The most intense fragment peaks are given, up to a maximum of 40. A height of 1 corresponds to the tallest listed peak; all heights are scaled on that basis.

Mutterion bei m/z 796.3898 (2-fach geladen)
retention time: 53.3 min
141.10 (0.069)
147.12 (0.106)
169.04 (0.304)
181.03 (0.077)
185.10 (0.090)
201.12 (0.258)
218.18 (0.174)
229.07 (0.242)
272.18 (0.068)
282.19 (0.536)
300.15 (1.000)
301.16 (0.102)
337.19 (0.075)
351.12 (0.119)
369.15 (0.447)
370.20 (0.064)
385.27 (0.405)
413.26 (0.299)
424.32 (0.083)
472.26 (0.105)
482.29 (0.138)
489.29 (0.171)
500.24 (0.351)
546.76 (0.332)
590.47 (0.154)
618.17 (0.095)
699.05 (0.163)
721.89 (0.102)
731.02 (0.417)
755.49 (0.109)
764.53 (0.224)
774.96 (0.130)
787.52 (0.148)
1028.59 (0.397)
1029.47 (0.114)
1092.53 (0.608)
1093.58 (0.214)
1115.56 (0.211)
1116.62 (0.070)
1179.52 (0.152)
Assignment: MPALSPTM[+15.9949]EEGTLAK [confident, 99%]
Mods: oxidation on M8; Formula: C67H114N16O24S2; Monoisotopic mass: 1590.7633 Da; Precursor mass error: +1.1 ppm; Intensity explained: 67%; Bond coverage: 8 of 14; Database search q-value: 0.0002; Order not fixed by the main ion series: P6-E10, G11-L13
Interpreted peaks: 147.12 (y1), 218.18 (y2), 489.29 (y5), 1092.53 (y10), 546.76 (y10++), 1179.52 (y11), 590.47 (y11++), 731.02 (y14++), 229.07 (b2), 300.15 (b3), 413.26 (b4), 500.24 (b5), 721.89 (y14-H2O++), 282.19 (b3-H2O), 482.29 (b5-H2O), 272.18 (a3), 385.27 (a4), 201.12 (a2 or y2-NH3), 472.26 (a5 or y5-NH3), 787.52 (p-H2O++), 1093.58 (y10 isotope)

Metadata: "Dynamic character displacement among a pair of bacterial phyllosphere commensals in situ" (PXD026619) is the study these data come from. The study's record names Rhizobium sp. Leaf68 and Sphingomonas sp. Leaf257. Proteolysis: trypsin. The mass spectrometer used was Orbitrap Fusion, with HCD as the fragmentation method. Expect fragment mass errors of up to 0.5 m/z.